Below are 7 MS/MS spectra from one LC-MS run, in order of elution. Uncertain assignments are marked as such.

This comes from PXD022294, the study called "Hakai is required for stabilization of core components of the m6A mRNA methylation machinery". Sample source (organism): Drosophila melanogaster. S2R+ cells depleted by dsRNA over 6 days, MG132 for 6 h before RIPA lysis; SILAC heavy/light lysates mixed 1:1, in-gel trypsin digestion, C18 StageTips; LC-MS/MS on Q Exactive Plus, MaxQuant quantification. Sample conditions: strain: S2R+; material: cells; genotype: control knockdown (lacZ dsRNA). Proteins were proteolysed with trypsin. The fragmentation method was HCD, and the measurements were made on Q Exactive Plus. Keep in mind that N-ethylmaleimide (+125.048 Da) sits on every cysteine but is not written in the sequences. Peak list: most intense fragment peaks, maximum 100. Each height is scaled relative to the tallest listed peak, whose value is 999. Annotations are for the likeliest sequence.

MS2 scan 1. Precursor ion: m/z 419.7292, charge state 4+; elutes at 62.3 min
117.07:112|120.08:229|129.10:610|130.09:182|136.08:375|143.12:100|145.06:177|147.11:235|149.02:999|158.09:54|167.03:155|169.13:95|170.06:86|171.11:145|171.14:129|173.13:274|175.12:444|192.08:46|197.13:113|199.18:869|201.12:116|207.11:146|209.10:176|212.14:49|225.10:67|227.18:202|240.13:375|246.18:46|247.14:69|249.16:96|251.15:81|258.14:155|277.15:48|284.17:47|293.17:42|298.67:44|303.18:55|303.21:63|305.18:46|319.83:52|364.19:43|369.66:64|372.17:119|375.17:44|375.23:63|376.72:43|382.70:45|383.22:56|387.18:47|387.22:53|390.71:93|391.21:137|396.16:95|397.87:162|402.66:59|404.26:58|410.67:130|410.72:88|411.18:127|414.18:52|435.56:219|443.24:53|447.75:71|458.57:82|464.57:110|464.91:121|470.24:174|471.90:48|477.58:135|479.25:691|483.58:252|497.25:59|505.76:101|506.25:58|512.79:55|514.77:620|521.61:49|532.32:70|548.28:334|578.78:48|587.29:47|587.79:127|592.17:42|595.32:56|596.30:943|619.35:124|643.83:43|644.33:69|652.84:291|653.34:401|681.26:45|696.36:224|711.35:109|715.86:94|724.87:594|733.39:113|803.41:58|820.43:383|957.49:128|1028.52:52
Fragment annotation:
y1 +R: 175.12
y2 +K: 303.21
y3 +T: 404.26
y4 +Q: 532.32
y5 +S: 619.35
y6 +N: 733.39
y7 +S: 820.43
y7²⁺: 410.72
y8 +H: 957.49
y8²⁺: 479.25
y8³⁺: 319.83
y9 +A: 1028.52
y9²⁺: 514.77
y10²⁺ +Y: 596.30
y10³⁺: 397.87
y11²⁺ +L: 652.84
y11³⁺: 435.56
y12²⁺ +S: 696.36
y12³⁺: 464.57
y13²⁺ +G: 724.87
y13³⁺: 483.58
b2 +IL: 227.18
y1-NH3: 158.09
y7-NH3: 803.41
y8-H2O²⁺: 470.24
y9-H2O²⁺: 505.76
y9-NH3²⁺: 506.25
y10-H2O²⁺: 587.29
y10-NH3²⁺: 587.79
y11-H2O²⁺: 643.83
y11-NH3²⁺: 644.33
y13-H2O²⁺: 715.86
a2: 199.18
int(GS-CO): 117.07
int(LG-CO): 143.12
int(GS): 145.06
int(LG): 171.11
int(SL-CO): 173.13
int(SL): 201.12
int(AH): 209.10
int(HS): 225.10
int(LGS-H2O): 240.13
int(LY-CO): 249.16
int(LGS): 258.14
int(LY): 277.15
int(SLY): 364.19
int(YAH): 372.17
Y immonium: 136.08
y12³⁺ iso1: 464.91
y11²⁺ iso1: 653.34
Putative peptide: ILGSLYAHSNSQTKR as its M+1 isotope (prob. 99%)
Molecular formula: C72H119N23O23 | Protein match: Ctr9, isoform A (Ctr9, Q7K0X3) | Species: Drosophila melanogaster | Stretches of unproven order: none

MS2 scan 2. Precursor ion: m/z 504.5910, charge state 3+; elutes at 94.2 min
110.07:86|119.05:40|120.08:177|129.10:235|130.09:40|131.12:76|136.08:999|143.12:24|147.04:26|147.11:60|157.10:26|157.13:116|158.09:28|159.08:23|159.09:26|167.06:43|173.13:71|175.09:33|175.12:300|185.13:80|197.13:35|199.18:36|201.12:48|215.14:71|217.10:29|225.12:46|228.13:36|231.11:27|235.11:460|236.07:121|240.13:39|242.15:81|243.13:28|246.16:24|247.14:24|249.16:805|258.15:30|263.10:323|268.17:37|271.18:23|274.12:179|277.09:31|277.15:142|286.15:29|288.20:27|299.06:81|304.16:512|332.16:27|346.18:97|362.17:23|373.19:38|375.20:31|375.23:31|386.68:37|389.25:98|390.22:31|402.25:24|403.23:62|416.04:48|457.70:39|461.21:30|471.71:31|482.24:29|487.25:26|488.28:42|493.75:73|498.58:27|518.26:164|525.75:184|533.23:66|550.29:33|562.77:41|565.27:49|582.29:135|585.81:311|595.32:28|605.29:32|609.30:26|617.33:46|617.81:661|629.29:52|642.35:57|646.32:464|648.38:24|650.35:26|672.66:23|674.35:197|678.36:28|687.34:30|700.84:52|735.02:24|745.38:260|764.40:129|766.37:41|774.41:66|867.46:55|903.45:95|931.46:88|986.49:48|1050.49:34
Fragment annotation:
y1 +R: 175.12
y2 +E: 304.16
y4 +ND: 533.23
y5 +L: 646.32
y6 +K: 774.41
y7 +E: 903.45
y8 +M(ox): 1050.49
y8²⁺: 525.75
y9²⁺ +L: 582.29
y10²⁺ +A: 617.81
y11²⁺ +I: 674.35
b2 +YI: 277.15
y1-NH3: 158.09
y2-H2O: 286.15
y5-NH3: 629.29
y8-CH4SO: 986.49
y8-CH4SO²⁺: 493.75
y9-CH4SO²⁺: 550.29
y10-CH4SO²⁺: 585.81
y10-NH3²⁺: 609.30
y11-CH4SO²⁺: 642.35
a2: 249.16
p-NH3³⁺: 498.58
int(IA-CO): 157.13
int(IA): 185.13
int(LN): 228.13
int(EK-H2O): 240.13
int(EK): 258.15
int(M(ox)E): 277.09
int(ALM(ox)): 332.16
int(ALM(ox)E): 461.21
Y immonium: 136.08
Putative peptide: YIALM(ox)EKLNDER as its M+1 isotope (prob. 99%)
Molecular formula: C65H107N17O22S | Protein match: THO complex subunit 2 (tho2, E2QCS8) | Species: Drosophila melanogaster | Stretches of unproven order: N9-D10

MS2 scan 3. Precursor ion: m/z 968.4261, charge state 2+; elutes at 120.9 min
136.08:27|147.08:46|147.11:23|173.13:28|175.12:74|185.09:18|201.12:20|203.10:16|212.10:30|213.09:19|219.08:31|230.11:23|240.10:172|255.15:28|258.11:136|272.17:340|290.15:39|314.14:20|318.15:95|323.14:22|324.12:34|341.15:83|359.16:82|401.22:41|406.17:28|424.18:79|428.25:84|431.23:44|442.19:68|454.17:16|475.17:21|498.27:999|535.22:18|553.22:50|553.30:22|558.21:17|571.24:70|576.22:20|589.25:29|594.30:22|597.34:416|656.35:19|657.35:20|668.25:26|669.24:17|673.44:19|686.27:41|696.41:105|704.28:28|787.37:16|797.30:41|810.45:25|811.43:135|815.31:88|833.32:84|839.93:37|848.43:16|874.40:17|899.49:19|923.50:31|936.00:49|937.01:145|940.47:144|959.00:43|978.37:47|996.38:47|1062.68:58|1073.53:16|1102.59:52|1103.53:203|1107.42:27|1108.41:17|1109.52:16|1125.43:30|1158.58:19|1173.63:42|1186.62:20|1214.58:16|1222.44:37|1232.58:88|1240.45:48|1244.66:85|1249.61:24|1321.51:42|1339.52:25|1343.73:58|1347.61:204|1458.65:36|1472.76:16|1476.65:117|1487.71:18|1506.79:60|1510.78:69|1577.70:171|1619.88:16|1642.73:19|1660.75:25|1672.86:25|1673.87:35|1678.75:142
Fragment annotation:
y1 +R: 175.12
y2 +P: 272.17
y3 +E: 401.22
y4 +P: 498.27
y5 +V: 597.34
y6 +V: 696.41
y7 +D: 811.43
y8 +E: 940.47
y9 +Y: 1103.53
y10 +E: 1232.58
y11 +D: 1347.61
y12 +E: 1476.65
y13 +T: 1577.70
y14 +T: 1678.75
b2 +(ac)-SQ: 258.11
b3 +T: 359.16
b5 +TE: 589.25
b6 +D: 704.28
b7 +E: 833.32
b8 +Y: 996.38
b9 +E: 1125.43
b10 +D: 1240.45
b11 +V: 1339.52
y2-NH3: 255.15
y10-H2O: 1214.58
y12-H2O: 1458.65
y14-H2O: 1660.75
b2-H2O: 240.10
b3-H2O: 341.15
b4-H2O: 442.19
b5-H2O: 571.24
b6-H2O: 686.27
b7-H2O: 815.31
b8-H2O: 978.37
b9-H2O: 1107.42
b10-H2O: 1222.44
b11-H2O: 1321.51
a2: 230.11
int(TT-H2O): 185.09
int(TT): 203.10
int(TEDE): 475.17
Y immonium: 136.08
Putative peptide: (ac)-SQTTEDEYEDVVPEPR (prob. 80%)

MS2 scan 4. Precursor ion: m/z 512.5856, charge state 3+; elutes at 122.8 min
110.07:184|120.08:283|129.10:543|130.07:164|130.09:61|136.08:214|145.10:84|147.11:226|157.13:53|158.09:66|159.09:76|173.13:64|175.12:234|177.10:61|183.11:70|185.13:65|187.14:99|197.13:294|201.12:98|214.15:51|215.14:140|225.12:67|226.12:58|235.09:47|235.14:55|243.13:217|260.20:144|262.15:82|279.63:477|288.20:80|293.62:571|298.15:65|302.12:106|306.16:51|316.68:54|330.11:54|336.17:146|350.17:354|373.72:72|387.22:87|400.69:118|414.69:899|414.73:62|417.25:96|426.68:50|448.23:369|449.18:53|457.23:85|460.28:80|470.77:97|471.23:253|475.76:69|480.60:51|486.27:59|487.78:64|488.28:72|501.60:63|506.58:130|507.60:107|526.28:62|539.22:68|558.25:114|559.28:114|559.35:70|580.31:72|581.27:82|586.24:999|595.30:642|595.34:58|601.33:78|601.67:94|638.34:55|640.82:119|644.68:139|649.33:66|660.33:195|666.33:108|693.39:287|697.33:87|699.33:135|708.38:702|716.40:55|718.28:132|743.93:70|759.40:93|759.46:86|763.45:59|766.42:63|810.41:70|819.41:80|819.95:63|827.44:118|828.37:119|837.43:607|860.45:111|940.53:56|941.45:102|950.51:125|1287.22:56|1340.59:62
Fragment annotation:
y1 +R: 175.12
y2 +S: 262.15
y3 +W: 448.23
y4 +F: 595.30
y4²⁺: 298.15
y5 +L: 708.38
y6 +E: 837.43
y7 +L: 950.51
y7²⁺: 475.76
b3 +M(diox)RE: 449.18
b4 +H: 586.24
b4²⁺: 293.62
b5 +L: 699.33
b5²⁺: 350.17
b6 +E: 828.37
b6²⁺: 414.69
b7 +L: 941.45
b7²⁺: 471.23
y1-NH3: 158.09
y6-H2O: 819.41
a4: 558.25
p-H2O³⁺: 506.58
int(LE-CO): 215.14
int(LE-H2O): 225.12
int(LE): 243.13
H immonium: 110.07
F immonium: 120.08
W immonium: 159.09
Putative peptide: M(diox)REHLELFWSR (prob. 85%)
Molecular formula: C68H102N20O19S | Protein match: Clathrin heavy chain (Chc, P29742) | Species: Drosophila melanogaster | Stretches of unproven order: M1-E3

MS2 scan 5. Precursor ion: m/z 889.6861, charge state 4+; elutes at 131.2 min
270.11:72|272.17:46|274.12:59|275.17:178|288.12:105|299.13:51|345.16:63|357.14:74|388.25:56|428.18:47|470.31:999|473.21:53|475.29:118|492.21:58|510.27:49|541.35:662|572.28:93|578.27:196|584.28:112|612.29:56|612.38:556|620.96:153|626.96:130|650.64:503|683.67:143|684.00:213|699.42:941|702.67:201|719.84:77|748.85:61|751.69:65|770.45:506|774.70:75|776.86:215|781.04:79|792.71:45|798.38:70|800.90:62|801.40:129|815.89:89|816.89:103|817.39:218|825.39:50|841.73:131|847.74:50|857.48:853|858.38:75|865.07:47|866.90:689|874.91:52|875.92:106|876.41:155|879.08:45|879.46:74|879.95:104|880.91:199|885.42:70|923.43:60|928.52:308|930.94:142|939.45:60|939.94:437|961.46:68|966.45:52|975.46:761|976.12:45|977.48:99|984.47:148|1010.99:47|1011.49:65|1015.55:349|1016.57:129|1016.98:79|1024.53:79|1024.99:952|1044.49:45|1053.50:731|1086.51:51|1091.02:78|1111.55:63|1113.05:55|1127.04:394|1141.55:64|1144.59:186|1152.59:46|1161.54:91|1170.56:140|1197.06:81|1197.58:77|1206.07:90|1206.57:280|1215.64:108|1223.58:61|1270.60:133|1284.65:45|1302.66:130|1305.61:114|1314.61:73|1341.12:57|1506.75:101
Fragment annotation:
y4: 470.31
y5 +A: 541.35
y6 +A: 612.38
y7 +S: 699.42
y8 +A: 770.45
y9 +S: 857.48
y10 +A: 928.52
y11 +S: 1015.55
y12 +E: 1144.59
y13 +A: 1215.64
y14 +S: 1302.66
y16 +GF: 1506.75
y31³⁺: 977.48
b5: 510.27
b9: 939.45
b10 +F: 1086.51
b11 +H: 1223.58
b11²⁺: 612.29
b14²⁺ +SGA: 719.84
b16²⁺ +GG: 776.86
b17²⁺ +P: 825.39
b18²⁺ +T: 875.92
b18³⁺: 584.28
b19²⁺ +Q: 939.94
b19³⁺: 626.96
b20²⁺ +A: 975.46
b20³⁺: 650.64
b21²⁺ +V: 1024.99
b21³⁺: 683.67
b22²⁺ +G: 1053.50
b22³⁺: 702.67
b23²⁺ +F: 1127.04
b23³⁺: 751.69
b24²⁺ +S: 1170.56
b25²⁺ +A: 1206.07
b26²⁺ +E: 1270.60
b27³⁺ +S: 876.41
y14-H2O: 1284.65
b18-H2O²⁺: 866.90
b19-H2O²⁺: 930.94
b20-H2O²⁺: 966.45
b22-H2O²⁺: 1044.49
b24-H2O²⁺: 1161.54
b25-H2O²⁺: 1197.06
b28-NH3²⁺: 1341.12
int(SAE-H2O): 270.11
int(SAE): 288.12
b21³⁺ iso1: 684.00
b25²⁺ iso1: 1206.57
Putative peptide: TTVAHDSQVFHSGAGGPTQAVGFSAESASASAAPVVR as its M+1 isotope (prob. 99%)
Molecular formula: C152H236N46O53 | Protein match: Thiolester containing protein IV (TepIV, A0ZWN6) | Species: Drosophila melanogaster | Stretches of unproven order: T1-H5, S7-V9, S12-A14, P34-R37

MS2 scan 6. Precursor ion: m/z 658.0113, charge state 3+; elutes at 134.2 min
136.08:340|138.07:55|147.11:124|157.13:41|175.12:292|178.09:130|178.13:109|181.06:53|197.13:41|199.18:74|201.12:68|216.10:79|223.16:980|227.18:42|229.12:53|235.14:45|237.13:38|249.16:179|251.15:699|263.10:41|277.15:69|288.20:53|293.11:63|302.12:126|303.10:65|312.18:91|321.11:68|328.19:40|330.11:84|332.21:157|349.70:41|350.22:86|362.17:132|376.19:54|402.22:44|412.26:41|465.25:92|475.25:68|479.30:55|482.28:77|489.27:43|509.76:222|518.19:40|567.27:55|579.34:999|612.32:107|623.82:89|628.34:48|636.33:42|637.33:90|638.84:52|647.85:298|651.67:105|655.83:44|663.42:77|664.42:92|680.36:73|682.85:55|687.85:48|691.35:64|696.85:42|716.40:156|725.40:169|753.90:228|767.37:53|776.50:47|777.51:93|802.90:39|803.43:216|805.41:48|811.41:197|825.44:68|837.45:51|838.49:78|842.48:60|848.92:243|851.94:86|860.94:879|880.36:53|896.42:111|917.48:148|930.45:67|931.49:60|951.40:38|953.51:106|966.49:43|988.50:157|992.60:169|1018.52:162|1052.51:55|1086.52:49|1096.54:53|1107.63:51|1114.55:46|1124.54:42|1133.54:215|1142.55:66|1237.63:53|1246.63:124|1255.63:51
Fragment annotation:
y1 +R: 175.12
y2 +H: 312.18
y4 +GL: 482.28
y5 +P: 579.34
y6 +H: 716.40
y7 +S: 803.43
y7²⁺: 402.22
y8 +Q: 931.49
y9 +S: 1018.52
y9²⁺: 509.76
y10 +D: 1133.54
y10²⁺: 567.27
y11 +L: 1246.63
y11²⁺: 623.82
y12²⁺ +L: 680.36
y13²⁺ +F: 753.90
y14²⁺ +D: 811.41
y15²⁺ +V: 860.94
y16²⁺ +I: 917.48
b2 +HI: 251.15
b3 +V: 350.22
b4 +D: 465.25
b5 +F: 612.32
b6 +L: 725.40
b7 +L: 838.49
b8 +D: 953.51
b11 +SQS: 1255.63
b12²⁺ +H: 696.85
y14-NH3²⁺: 802.90
y15-H2O²⁺: 851.94
b3-H2O: 332.21
b11-H2O: 1237.63
b12-H2O²⁺: 687.85
a2: 223.16
p-H2O³⁺: 651.67
int(LL-CO): 199.18
int(LD-CO): 201.12
int(SQ): 216.10
int(LL): 227.18
int(LD): 229.12
int(DF): 263.10
int(IVD): 328.19
int(VDF): 362.17
int(DFL): 376.19
int(IVDF): 475.25
int(DFLL): 489.27
Putative peptide: HIVDFLLDSQSHPGLHR as its M+1 isotope (prob. 99%)
Molecular formula: C88H135N27O25 | Stretches of unproven order: G14-L15

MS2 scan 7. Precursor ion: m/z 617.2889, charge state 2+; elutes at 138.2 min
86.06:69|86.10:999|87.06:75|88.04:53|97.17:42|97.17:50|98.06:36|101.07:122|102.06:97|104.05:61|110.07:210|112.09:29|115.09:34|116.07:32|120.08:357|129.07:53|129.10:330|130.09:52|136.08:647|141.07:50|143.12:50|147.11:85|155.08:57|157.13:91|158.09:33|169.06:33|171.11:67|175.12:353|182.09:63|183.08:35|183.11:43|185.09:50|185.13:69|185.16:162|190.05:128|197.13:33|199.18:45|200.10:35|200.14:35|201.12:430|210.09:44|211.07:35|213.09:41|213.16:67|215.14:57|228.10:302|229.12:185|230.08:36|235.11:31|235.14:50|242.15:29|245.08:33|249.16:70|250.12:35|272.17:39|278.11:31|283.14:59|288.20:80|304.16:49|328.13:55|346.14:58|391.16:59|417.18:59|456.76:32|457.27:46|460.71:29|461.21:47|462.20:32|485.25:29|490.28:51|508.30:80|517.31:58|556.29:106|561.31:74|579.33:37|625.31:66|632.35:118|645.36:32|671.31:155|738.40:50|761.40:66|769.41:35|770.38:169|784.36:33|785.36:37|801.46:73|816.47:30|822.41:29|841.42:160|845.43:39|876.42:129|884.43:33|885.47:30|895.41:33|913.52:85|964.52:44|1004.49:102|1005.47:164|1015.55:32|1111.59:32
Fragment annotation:
y1 +R: 175.12
y2 +I: 288.20
y3 +W(ox): 490.28
y4 +A: 561.31
y5 +A: 632.35
y6 +E: 761.40
y7 +D: 876.42
y8 +E: 1005.47
b2 +DL: 229.12
y1-NH3: 158.09
a1: 88.04
a2: 201.12
L/I immonium: 86.10
E immonium: 102.06
R-NH3 immonium: 112.09
Putative peptide: DLEDEAAW(ox)IR (prob. 90%)
Molecular formula: C53H80N14O20 | Protein match: Spectrin alpha chain (alpha-Spec, P13395) | Species: Drosophila melanogaster | Stretches of unproven order: D1-L2